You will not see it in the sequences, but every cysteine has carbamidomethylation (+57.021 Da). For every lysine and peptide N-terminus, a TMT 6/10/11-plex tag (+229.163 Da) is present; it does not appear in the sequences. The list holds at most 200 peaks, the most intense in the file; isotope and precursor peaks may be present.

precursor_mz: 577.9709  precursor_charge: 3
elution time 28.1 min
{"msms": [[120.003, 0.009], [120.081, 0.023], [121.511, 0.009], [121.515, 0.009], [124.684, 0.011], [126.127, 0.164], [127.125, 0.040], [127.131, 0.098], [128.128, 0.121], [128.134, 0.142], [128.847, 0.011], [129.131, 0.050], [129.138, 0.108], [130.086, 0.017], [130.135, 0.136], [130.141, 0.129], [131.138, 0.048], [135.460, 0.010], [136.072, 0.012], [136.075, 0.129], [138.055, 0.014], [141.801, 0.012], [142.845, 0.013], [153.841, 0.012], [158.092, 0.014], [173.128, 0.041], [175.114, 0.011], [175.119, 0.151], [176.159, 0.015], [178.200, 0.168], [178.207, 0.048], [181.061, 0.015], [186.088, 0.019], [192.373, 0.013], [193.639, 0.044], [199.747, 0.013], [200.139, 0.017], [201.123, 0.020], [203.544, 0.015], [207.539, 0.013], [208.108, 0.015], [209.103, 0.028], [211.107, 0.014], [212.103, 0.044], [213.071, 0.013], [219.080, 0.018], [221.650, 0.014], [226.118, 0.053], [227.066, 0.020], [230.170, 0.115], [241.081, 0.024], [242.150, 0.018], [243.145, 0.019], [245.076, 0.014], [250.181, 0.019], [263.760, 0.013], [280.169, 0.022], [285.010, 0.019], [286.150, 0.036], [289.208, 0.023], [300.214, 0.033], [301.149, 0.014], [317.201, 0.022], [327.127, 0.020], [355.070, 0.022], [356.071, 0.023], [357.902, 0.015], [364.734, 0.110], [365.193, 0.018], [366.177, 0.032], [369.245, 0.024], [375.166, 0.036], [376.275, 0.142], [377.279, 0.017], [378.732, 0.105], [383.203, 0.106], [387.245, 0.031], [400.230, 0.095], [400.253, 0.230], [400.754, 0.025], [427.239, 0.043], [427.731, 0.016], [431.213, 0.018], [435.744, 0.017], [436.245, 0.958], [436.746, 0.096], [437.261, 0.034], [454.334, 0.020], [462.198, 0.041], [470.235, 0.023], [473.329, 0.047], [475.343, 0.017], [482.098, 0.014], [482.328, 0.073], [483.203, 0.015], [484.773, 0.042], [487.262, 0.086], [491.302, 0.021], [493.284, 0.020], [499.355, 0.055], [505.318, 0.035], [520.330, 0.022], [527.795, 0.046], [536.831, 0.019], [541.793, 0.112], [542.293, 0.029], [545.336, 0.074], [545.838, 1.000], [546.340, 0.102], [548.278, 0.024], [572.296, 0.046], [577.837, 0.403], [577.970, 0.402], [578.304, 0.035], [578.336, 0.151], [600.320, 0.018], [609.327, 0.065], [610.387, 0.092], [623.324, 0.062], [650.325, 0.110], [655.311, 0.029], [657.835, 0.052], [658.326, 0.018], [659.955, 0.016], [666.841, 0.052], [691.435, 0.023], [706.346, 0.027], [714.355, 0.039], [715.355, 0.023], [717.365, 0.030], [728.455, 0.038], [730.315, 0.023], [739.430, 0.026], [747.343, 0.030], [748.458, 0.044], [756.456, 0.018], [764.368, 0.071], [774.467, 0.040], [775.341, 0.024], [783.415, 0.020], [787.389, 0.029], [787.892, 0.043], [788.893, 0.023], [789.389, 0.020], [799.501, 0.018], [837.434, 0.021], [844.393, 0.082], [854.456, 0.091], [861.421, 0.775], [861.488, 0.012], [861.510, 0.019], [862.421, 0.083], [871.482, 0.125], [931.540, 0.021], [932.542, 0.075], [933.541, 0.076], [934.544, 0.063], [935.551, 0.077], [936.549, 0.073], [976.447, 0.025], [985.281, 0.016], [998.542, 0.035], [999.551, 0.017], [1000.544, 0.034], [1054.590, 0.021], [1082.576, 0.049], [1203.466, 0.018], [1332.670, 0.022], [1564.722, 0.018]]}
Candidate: RLQEDPNYSPQR (confidence 0.99)
Molecular formula: C71[13C]4H119N22[15N]O24
Precursor error: +0.3 ppm
Share of listed intensity explained: 55%
Bonds covered: 9 of 11
From protein: Large proline-rich protein BAG6 (Bag6, Q9Z1R2)
Neutral mass: 1730.891 Da
Stretches of unproven order: Q3-E4, P10-Q11
Marked peaks:
mz,ion
175.119,y1
400.230,y3
487.262,y4
650.325,y5
764.368,y6
861.421,y7
431.213,y7²⁺
976.447,y8
193.639,b1²⁺
499.355,b2
250.181,b2²⁺
756.456,b4
378.732,b4²⁺
871.482,b5
436.245,b5²⁺
484.773,b6²⁺
1082.576,b7
541.793,b7²⁺
623.324,b8²⁺
1332.670,b9
666.841,b9²⁺
158.092,y1-NH3
286.150,y2-NH3
383.203,y3-NH3
470.235,y4-NH3
747.343,y6-NH3
844.393,y7-NH3
482.328,b2-NH3
610.387,b3-NH3
739.430,b4-NH3
854.456,b5-NH3
427.239,b5-H2O²⁺
427.731,b5-NH3²⁺
657.835,b9-H2O²⁺
658.326,b9-NH3²⁺
1054.590,a7
572.296,p-NH3³⁺
577.970,p³⁺
212.103,internal PN
226.118,internal PQ
227.066,internal ED-H2O
242.150,internal LQ
245.076,internal ED
327.127,internal DPN
375.166,internal PNY
462.198,internal PNYS
136.075,imm Y
230.170,cleaved tag
126.127,reporter
127.125,reporter
127.131,reporter
128.128,reporter
128.134,reporter
129.131,reporter
129.138,reporter
130.135,reporter
130.141,reporter
131.138,reporter
436.746,b5²⁺ 13C
542.293,b7²⁺ 13C
578.304,p³⁺ 13C
862.421,y7 13C

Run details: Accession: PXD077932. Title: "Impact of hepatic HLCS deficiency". The sample originates from Mus musculus. The sample: run type: fraction series; material: liver; genotype: Hlcs floxed; time: 24 h fasted; tmt mix: eGFP-injected control and iCre-injected Hlcs liver knockout; fraction: 10. The proteins had been digested by trypsin. The fragmentation method was HCD, and the measurements were made on Orbitrap Fusion Lumos.